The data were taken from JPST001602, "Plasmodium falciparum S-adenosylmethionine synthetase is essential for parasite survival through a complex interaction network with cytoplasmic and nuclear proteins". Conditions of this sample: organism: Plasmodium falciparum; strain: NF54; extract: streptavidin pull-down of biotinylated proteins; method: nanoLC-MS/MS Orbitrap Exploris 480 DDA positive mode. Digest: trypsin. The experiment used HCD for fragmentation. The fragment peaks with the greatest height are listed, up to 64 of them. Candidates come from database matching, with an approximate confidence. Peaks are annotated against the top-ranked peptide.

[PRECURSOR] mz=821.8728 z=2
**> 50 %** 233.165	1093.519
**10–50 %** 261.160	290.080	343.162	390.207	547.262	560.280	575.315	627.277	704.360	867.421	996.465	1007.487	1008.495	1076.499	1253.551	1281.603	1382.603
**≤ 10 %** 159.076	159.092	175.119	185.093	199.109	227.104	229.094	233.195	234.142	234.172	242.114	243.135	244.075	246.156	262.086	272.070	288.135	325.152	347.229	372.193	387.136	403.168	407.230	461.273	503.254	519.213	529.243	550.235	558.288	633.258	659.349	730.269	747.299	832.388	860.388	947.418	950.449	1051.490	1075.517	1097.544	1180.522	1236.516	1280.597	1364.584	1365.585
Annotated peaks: y2 +SK at 234.142; y3 +L at 347.229; y4 +N at 461.273; y5 +N at 575.315; y6 +E at 704.360; y7 +Y at 867.421; y8 +E at 996.465; y9 +P at 1093.519; y9++ at 547.262; y10 +C[+57.0215] at 1253.551; y10++ at 627.277; y11 +E at 1382.603; b2 +FI at 261.160; b3 +E at 390.207; b4 +C[+57.0215] at 550.235; y5-NH3 at 558.288; y9-H2O at 1075.517; y9-NH3 at 1076.499; y10-NH3 at 1236.516; y11-H2O at 1364.584; b3-H2O at 372.193; a2 at 233.165; PE-CO internal at 199.109; PE internal at 227.104; NN internal at 229.094; IE internal at 243.135; EC[+57.0215]-CO internal at 262.086; EC[+57.0215]-H2O internal at 272.070; EC[+57.0215] internal at 290.080; EC[+57.0215]P internal at 387.136; IEC[+57.0215] internal at 403.168; PEYE internal at 519.213; PEYENN internal at 747.299; y11-H2O isotope at 1365.585
Best match: FIEC[+57.0215]PEYENNLSK - high
Modified residues: carbamidomethylation on C4 | Matched intensity: 71% | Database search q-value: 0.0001 | Precursor neutral mass: 1641.731 Da